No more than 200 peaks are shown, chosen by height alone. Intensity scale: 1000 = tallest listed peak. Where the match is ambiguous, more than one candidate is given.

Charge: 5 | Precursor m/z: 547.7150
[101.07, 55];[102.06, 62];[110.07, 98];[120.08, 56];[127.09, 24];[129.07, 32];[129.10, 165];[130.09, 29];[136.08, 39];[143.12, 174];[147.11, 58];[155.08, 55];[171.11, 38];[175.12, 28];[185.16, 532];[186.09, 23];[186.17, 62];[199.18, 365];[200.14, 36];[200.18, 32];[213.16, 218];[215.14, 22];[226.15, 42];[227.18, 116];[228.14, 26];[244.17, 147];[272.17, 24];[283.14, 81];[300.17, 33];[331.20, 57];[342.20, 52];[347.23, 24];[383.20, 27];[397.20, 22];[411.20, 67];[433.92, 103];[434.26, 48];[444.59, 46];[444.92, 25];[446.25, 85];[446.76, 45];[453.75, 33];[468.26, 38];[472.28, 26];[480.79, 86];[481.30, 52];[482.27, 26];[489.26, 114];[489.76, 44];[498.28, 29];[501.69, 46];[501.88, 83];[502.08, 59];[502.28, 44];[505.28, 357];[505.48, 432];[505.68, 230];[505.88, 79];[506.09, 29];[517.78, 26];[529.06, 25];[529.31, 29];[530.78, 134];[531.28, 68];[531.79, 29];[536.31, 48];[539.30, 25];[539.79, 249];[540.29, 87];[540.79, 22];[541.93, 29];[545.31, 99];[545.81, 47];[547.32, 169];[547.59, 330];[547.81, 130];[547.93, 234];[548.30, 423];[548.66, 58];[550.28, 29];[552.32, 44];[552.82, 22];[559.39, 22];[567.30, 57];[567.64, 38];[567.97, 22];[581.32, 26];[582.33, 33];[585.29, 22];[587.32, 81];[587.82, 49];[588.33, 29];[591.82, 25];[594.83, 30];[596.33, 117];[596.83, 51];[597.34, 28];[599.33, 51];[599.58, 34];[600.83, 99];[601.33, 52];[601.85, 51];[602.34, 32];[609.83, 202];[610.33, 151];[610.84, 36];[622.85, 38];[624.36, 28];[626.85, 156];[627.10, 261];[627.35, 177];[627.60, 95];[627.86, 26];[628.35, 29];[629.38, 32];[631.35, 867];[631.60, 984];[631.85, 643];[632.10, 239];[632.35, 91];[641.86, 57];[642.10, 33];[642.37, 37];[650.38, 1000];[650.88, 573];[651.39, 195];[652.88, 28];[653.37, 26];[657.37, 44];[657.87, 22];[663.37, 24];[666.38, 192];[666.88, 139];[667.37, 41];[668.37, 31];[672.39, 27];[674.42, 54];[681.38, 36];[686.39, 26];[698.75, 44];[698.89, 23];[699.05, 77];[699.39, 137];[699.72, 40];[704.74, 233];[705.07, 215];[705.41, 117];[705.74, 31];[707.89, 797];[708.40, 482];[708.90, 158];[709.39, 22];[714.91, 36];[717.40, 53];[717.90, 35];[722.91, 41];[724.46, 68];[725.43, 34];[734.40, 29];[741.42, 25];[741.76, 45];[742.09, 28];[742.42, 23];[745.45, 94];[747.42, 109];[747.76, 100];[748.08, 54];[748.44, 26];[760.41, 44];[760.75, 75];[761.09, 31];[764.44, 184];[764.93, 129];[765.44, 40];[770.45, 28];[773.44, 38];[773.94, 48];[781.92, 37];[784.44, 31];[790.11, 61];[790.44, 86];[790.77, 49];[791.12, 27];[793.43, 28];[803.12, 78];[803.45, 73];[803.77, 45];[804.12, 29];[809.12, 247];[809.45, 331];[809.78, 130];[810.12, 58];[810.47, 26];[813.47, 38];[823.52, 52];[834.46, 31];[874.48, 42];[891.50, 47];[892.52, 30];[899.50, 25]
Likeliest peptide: LVPGQQPERIATLLEEHVKKHSPK [confident, 99%]
Mods: none; Molecular formula: C122H204N36O35; Precursor mass error: +3.5 ppm; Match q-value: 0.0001; Neutral mass: 2733.539 Da; Order not shown by the fragments: R9-A11
Annotated peaks:
ion	m/z
y1	147.11
y2	244.17
y3	331.20
y4	468.26
y6	724.46
y7	823.52
y8^2	480.79
y9^2	545.31
y10^2	609.83
y11^2	666.38
y11^3	444.59
y12^2	722.91
y13^2	773.44
y16^3	629.38
y17^3	672.39
y18^3	704.74
y19^3	747.42
y20^3	790.11
y21^3	809.12
y22^5	505.28
y23^3	874.48
b2	213.16
y1-18	129.10
y1-17	130.09
y2-18	226.15
y8-17^2	472.28
y9-18^2	536.31
y10-18^2	600.83
y11-18^2	657.37
y13-18^2	764.44
a2	185.16
int. PGQ	283.14
int. PER	383.20
int. PGQQ	411.20
int. PERIAT	668.37
Imm-Q	101.07
Imm-E	102.06
Imm-H	110.07
a2+i	186.17
y11^3+i	444.92
y8^2+i	481.30
y22^5+i	505.48
y22^5+2i	505.68
y22^5+3i	505.88
y9^2+i	545.81
y10-18^2+i	601.33
y10^2+i	610.33
y11-18^2+i	657.87
y11^2+i	666.88
y11^2+2i	667.37
y18^3+i	705.07
y18^3+2i	705.41
y18^3+3i	705.74
y19^3+i	747.76
y13-18^2+i	764.93
y13-18^2+2i	765.44
y20^3+i	790.44
y20^3+2i	790.77
y21^3+i	809.45
y21^3+2i	809.78
y21^3+3i	810.12

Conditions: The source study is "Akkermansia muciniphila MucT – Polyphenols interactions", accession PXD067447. Organism(s): Akkermansia muciniphila ATCC BAA-835. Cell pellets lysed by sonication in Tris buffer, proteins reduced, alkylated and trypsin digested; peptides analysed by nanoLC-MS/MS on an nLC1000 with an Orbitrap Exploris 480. enzyme=trypsin. Instrument = Orbitrap Exploris 480; fragmentation = HCD.